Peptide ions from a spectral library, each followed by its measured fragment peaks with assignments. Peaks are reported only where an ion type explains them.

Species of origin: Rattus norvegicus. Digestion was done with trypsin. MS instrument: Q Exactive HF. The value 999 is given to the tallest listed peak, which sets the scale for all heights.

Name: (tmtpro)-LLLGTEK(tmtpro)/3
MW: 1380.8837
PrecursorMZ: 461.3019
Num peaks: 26
141.066 59 internal-GT-H2O
159.076 40 internal-GT
171.113 13 internal-LG
203.102 54 internal-TE-CO
213.087 17 internal-TE-H2O
226.163 26 y1²⁺
231.097 22 internal-TE
305.214 149 tag ion
390.303 127 a1
418.298 700 b1
433.309 26 y1-H2O
451.320 539 y1
503.388 79 a2
531.382 999 b2
562.352 191 y2-H2O
580.362 278 y2
616.472 35 a3
644.466 210 b3
681.415 60 y3
701.488 199 b4
720.421 301 y4-H2O
738.431 114 y4
784.525 52 b5-H2O
802.534 19 b5
833.506 42 y5-H2O
1381.897 284 precursor
Match probability: 99%